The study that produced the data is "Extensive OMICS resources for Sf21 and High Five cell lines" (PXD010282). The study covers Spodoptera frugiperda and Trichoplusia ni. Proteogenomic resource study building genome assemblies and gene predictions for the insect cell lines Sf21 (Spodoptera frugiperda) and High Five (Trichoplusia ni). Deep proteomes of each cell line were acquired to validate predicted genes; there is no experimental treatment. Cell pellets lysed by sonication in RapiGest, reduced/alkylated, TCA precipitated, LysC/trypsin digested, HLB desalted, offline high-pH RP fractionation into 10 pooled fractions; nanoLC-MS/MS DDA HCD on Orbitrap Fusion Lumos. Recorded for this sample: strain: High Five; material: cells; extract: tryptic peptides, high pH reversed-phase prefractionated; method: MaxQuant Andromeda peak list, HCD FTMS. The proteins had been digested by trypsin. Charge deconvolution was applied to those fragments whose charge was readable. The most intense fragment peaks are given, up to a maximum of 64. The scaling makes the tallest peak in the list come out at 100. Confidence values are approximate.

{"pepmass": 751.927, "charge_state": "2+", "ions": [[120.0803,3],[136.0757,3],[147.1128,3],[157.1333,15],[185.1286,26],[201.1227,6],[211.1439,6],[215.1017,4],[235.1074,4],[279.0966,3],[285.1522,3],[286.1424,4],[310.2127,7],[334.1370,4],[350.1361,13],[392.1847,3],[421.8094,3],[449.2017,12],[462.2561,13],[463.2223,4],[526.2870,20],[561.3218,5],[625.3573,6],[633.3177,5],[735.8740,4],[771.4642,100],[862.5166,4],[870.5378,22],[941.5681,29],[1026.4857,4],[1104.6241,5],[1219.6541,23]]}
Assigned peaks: immonium Y 136.08, y1 147.11, a2 157.13, b2 185.13, int VT 201.12, int PL 211.14, int VD 215.10, int YA 235.11, int DY 279.10, int AVD 286.14, int VPL 310.21, int DYA 350.14, int AVDY 449.20, y4 462.26, int PLVTD 526.29, y5 561.32, int PLVTDV 625.36, b6 633.32, y7 771.46, y8 870.54, y9 941.57, y10 1104.62, y11 1219.65
What it could be:
* LAVDYAVPLVTDVK, 99%
Mods: none
Elemental formula: C70H115N15O21
Theoretical neutral mass: 1501.8392 Da
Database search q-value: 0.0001